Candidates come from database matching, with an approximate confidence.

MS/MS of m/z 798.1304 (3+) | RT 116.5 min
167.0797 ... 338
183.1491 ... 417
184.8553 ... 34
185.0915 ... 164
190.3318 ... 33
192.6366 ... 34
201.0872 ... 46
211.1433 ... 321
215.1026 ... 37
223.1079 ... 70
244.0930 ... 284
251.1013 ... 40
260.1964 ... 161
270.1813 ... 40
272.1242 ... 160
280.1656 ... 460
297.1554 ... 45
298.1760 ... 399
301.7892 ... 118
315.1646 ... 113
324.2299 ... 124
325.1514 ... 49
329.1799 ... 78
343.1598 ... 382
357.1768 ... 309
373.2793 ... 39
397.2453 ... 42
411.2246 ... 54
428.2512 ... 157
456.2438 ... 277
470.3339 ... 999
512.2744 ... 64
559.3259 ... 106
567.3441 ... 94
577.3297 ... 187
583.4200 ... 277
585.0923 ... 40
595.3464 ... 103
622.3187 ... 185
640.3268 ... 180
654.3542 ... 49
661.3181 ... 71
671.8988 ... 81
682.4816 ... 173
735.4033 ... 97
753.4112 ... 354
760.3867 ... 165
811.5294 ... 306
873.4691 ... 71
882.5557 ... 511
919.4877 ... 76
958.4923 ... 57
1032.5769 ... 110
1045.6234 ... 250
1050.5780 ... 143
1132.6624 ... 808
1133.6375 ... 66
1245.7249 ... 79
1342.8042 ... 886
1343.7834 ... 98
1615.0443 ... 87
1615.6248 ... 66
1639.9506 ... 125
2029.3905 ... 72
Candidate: VDGAIPSIPSIPISYAEVLPILK (almost certain)
Matched intensity: 85%; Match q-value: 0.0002; Source protein: Uncharacterized protein (SMACR_02840, A0A8S8ZV32); Residues: 312-334; Protein's organism: Sordaria macrospora; Observed mass: 2391.369 Da; Cleavage: one end was not made by the enzyme
Assigned peaks: 260.1964 [y2+], 373.2793 [y3+], 470.3339 [y4+], 583.4200 [y5+], 682.4816 [y6+], 811.5294 [y7+], 882.5557 [y8+], 1045.6234 [y9+], 1132.6624 [y10+], 1245.7249 [y11+], 1342.8042 [y12+], 671.8988 [y12++], 1639.9506 [y15+], 215.1026 [b2+], 272.1242 [b3+], 343.1598 [b4+], 456.2438 [b5+], 640.3268 [b7+], 753.4112 [b8+], 1050.5780 [b11+], 325.1514 [b4-H2O+], 622.3187 [b7-H2O+], 735.4033 [b8-H2O+], 919.4877 [b10-H2O+], 1032.5769 [b11-H2O+], 315.1646 [a4+], 428.2512 [a5+], 167.0797 [int(PS-H2O)], 183.1491 [int(IP-CO)], 185.0915 [int(PS)], 201.0872 [int(AE)], 211.1433 [int(IP)], 223.1079 [int(SY-CO)], 244.0930 [int(DGA)], 251.1013 [int(SY)], 280.1656 [int(IPS-H2O)], 298.1760 [int(IPS)], 357.1768 [int(DGAI)], 595.3464 [int(PSIPSI)], 661.3181 [int(PISYAE)]

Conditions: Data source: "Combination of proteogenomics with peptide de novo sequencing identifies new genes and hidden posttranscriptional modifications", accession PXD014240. The sample was obtained from Sordaria macrospora. Cleaved with trypsin.